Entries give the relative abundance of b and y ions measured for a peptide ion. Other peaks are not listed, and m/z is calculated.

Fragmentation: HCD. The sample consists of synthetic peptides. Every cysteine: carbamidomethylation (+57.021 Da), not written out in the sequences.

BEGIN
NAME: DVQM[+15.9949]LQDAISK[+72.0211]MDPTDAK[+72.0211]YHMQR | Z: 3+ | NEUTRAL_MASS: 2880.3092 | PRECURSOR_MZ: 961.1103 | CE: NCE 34
#mass|Relative intensity|label
175.119|100.0|y1
215.103|15.4|b2
303.178|23.4|y2
343.161|27.6|b3
434.218|11.6|y3
490.197|26.5|b4
571.277|26.4|y4
659.814|12.8|y10^2+
734.340|26.2|y5
782.355|19.7|b13^2+
1005.493|33.7|y7
1120.520|16.7|y8
1318.621|73.7|y10
1433.648|16.1|y11
1564.688|13.1|y12
END

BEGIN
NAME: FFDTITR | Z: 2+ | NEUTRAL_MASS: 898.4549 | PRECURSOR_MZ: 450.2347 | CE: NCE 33
#mass|Relative intensity|label
175.119|21.6|y1
276.167|5.5|y2
295.144|3.8|b2
389.251|5.9|y3
410.171|1.8|b3
490.298|48.9|y4
605.325|100.0|y5
752.394|43.8|y6
END

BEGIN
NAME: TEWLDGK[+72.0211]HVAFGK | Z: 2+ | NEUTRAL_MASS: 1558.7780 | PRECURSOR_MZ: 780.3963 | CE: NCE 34
#mass|Relative intensity|label
147.113|39.0|y1
204.134|100.0|y2
231.098|74.0|b2
351.203|77.8|y3
417.177|55.7|b3
458.256|2.3|y8^2+
521.308|7.2|y5
530.261|8.0|b4
645.288|4.7|b5
665.351|6.5|y11^2+
915.505|8.4|y8
1030.532|11.1|y9
1143.616|8.7|y10
1329.695|5.0|y11
END

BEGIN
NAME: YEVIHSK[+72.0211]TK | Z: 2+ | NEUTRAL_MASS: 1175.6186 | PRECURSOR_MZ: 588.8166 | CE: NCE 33
#mass|Relative intensity|label
147.113|27.1|y1
248.160|10.3|y2
293.113|100.0|b2
336.687|22.0|y5^2+
392.182|34.8|b3
393.229|7.0|y6^2+
442.764|13.7|y7^2+
448.277|11.9|y3
505.266|2.3|b4
507.285|13.3|y8^2+
535.309|37.4|y4
642.325|2.5|b5
672.367|72.4|y5
785.452|52.1|y6
884.520|39.8|y7
929.473|2.0|b7
1013.563|10.1|y8
1030.520|2.9|b8
END

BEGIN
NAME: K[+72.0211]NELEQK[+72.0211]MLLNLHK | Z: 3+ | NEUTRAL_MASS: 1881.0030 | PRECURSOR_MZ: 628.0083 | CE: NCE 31
#mass|Relative intensity|label
147.113|48.6|y1
279.150|7.7|b4^2+
284.172|70.6|y2
312.695|4.3|y5^2+
315.166|52.5|b2
397.256|30.1|y3
444.209|75.7|b3
507.759|72.0|b7^2+
511.299|40.1|y4
534.815|10.8|y8^2+
557.293|38.0|b4
598.845|7.9|y9^2+
624.383|84.2|y5
686.336|32.5|b5
719.908|8.8|y11^2+
737.467|94.5|y6
743.385|2.0|b11^2+
784.429|1.5|y12^2+
814.394|34.5|b6
868.507|100.0|y7
1014.510|9.0|b7
1068.623|37.0|y8
1145.551|6.0|b8
1325.725|2.0|y10
END

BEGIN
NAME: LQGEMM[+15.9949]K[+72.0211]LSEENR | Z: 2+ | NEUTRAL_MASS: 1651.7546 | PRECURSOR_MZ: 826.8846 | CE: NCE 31
#mass|Relative intensity|label
175.119|24.5|y1
242.150|80.4|b2
289.162|28.6|y2
299.171|17.4|b3
418.204|27.8|y3
428.214|12.9|b4
474.243|1.2|y7^2+
547.247|20.2|y4
547.761|6.6|y8^2+
559.254|5.1|b5
613.281|14.0|y9^2+
634.279|100.0|y5
706.313|7.8|y11^2+
747.363|68.3|y6
770.343|3.0|y12^2+
906.406|5.8|b7
947.479|41.0|y7
1019.490|3.3|b8
1094.515|22.3|y8
1225.555|23.8|y9
1235.565|1.0|b10
1354.598|5.1|y10
1364.607|0.3|b11
1411.619|58.6|y11
END

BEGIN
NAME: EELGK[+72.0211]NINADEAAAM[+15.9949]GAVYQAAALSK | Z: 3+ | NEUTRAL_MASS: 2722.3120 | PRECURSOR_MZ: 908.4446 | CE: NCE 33
#mass|Relative intensity|label
147.113|27.4|y1
234.145|40.3|y2
259.092|31.0|b2
347.229|29.3|y3
418.266|35.6|y4
489.303|23.1|y5
521.264|14.8|b9^2+
560.340|41.4|y6
578.778|7.2|b10^2+
629.314|24.8|b5
643.299|20.4|b11^2+
678.818|21.5|b12^2+
688.399|22.9|y7
714.336|20.9|b13^2+
743.357|17.9|b6
851.462|100.0|y8
856.441|27.2|b7
950.531|61.8|y9
970.484|15.7|b8
1021.568|22.2|y10
1041.521|15.9|b9
1078.589|90.8|y11
1156.548|20.3|b10
1225.625|26.1|y12
1245.594|8.5|b24^2+
1285.591|13.9|b11
1296.662|21.9|y13
1297.642|16.4|y25^2+
1356.628|13.2|b12
1367.699|8.9|y14
END

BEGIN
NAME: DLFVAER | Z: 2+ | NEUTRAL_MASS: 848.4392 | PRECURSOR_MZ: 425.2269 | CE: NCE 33
#mass|Relative intensity|label
175.119|82.2|y1
229.118|34.1|b2
304.162|3.8|y2
375.199|45.7|y3
474.267|70.1|y4
621.336|100.0|y5
END

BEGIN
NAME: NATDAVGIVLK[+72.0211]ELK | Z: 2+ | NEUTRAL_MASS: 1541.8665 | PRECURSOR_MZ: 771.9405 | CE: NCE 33
#mass|Relative intensity|label
147.113|6.6|y1
186.087|30.3|b2
260.197|8.7|y2
287.135|8.1|b3
389.239|8.9|y3
402.162|10.7|b4
473.199|15.1|b5
572.267|5.7|b6
589.356|21.4|y4
629.289|3.1|b7
702.440|22.9|y5
742.373|1.4|b8
801.508|30.0|y6
914.592|10.6|y7
954.525|1.5|b10
971.614|100.0|y8
1070.682|33.1|y9
1141.719|17.2|y10
1256.746|28.6|y11
1357.794|18.2|y12
END

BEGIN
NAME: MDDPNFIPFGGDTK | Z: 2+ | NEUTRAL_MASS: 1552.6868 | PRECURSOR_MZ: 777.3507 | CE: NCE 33
#mass|Relative intensity|label
147.113|3.2|y1
247.075|5.1|b2
248.160|8.8|y2
361.179|1.0|y7^2+
362.102|9.8|b3
363.187|1.9|y3
420.209|2.9|y4
459.154|0.9|b4
477.230|12.6|y5
573.197|2.2|b5
596.803|2.0|y11^2+
624.299|7.2|y6
720.266|7.9|b6
721.352|100.0|y7
833.350|2.4|b7
834.436|18.2|y8
981.504|8.1|y9
1095.547|5.1|y10
1192.600|7.2|y11
1307.627|0.7|y12
END

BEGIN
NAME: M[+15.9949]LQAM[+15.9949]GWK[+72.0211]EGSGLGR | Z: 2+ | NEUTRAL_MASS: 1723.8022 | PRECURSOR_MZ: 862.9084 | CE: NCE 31
#mass|Relative intensity|label
175.119|71.5|y1
232.140|35.5|y2
261.127|34.1|b2
345.224|6.4|y3
389.185|96.4|b3
402.246|27.7|y4
438.233|12.2|y8^2+
460.222|61.5|b4
489.278|7.3|y5
531.272|6.1|y9^2+
546.299|98.0|y6
590.262|5.2|b9^2+
607.258|5.4|b5
633.301|13.3|y11^2+
664.279|8.2|b6
668.819|5.7|y12^2+
675.342|53.7|y7
732.849|4.6|y13^2+
850.359|17.8|b7
875.458|58.7|y8
1061.537|18.1|y9
1118.559|100.0|y10
1265.594|15.1|y11
1336.631|34.3|y12
1464.690|10.1|y13
1577.774|5.0|y14
END

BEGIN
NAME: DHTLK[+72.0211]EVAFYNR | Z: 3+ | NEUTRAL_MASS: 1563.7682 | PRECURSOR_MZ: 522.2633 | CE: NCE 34
#mass|Relative intensity|label
175.119|72.8|y1
253.093|14.3|b2
289.162|13.7|y2
300.150|8.0|y4^2+
334.174|15.4|b5^2+
354.141|22.1|b3
398.695|9.3|b6^2+
452.225|57.3|y3
467.225|17.2|b4
599.294|87.1|y4
667.341|35.3|b5
670.331|100.0|y5
725.378|84.5|y11^2+
769.399|20.0|y6
796.384|59.2|b6
895.452|9.8|b7
898.442|9.7|y7
END

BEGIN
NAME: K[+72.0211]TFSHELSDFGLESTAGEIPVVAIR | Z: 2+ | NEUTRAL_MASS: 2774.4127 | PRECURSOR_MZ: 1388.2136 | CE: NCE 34
#mass|Relative intensity|label
175.119|33.4|y1
288.203|8.4|y2
302.171|11.8|b2
359.240|23.2|y3
449.239|10.4|b3
458.309|15.7|y4
536.271|6.9|b4
557.377|4.6|y5
654.430|100.0|y6
673.330|30.4|b5
767.514|35.9|y7
802.373|70.3|b6
887.473|11.1|y17^2+
896.556|5.5|y8
915.457|29.6|b7
953.578|25.9|y9
1002.489|9.9|b8
1024.615|20.4|y10
1117.516|32.5|b9
1120.582|9.1|y21^2+
1125.663|16.9|y11
1164.098|3.4|y22^2+
1212.695|42.3|y12
1264.584|12.7|b10
1321.606|9.9|b11
1341.737|31.0|y13
1434.690|8.3|b12
1454.821|10.8|y14
1511.843|41.3|y15
1563.733|8.0|b13
1658.911|40.0|y16
1773.938|15.6|y17
1860.970|28.5|y18
1974.054|12.6|y19
END

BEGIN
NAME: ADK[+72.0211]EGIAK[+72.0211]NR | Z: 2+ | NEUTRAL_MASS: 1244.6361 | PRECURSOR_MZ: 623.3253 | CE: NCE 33
#mass|Relative intensity|label
175.119|53.8|y1
187.071|5.7|b2
289.162|10.9|y2
387.187|38.2|b3
489.278|18.7|y3
516.230|2.6|b4
536.269|15.6|b9^2+
560.315|54.5|y4
573.251|5.1|b5
673.399|14.3|y5
730.421|100.0|y6
859.463|66.8|y7
1059.579|5.7|y8
1071.532|4.4|b9
END